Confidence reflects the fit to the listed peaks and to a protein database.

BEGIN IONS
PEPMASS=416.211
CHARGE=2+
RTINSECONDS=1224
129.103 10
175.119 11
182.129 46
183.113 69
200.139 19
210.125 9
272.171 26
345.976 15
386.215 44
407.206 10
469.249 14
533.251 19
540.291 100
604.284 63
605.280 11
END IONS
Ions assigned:
175.119 → y(1)+
200.139 → a(2)+
210.125 → b(2)-H2O+
272.171 → y(2)+
386.215 → y(3)+
407.206 → prec-H2O++
469.249 → y(4)-CH4SO+
533.251 → y(4)+
540.291 → y(5)-CH4SO+
604.284 → y(5)+
Rank 1: QVAM[+15.9949]NPR, 99%
Mods: oxidation on M4
Calculated monoisotopic mass: 830.4069 Da
Explained intensity: 68%
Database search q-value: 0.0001
Source protein: DamX-related protein (VC_A0573, Q9KM16)
Organism: Vibrio cholerae
Neutral mass: 830.407 Da
Order not fixed by the main ion series: Q1-V2

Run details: The sample derives from Vibrio cholerae O1 biovar El Tor str. N16961. Sample details: material: cell lysate immunoprecipitate; genotype: wild type with SPA-tagged vcdP over-expression plasmid; treatment: anti-FLAG pull-down; medium: LB; time: mid-log phase. Digest: trypsin. The mass spectrometer used was Q Exactive Plus, with HCD as the fragmentation method.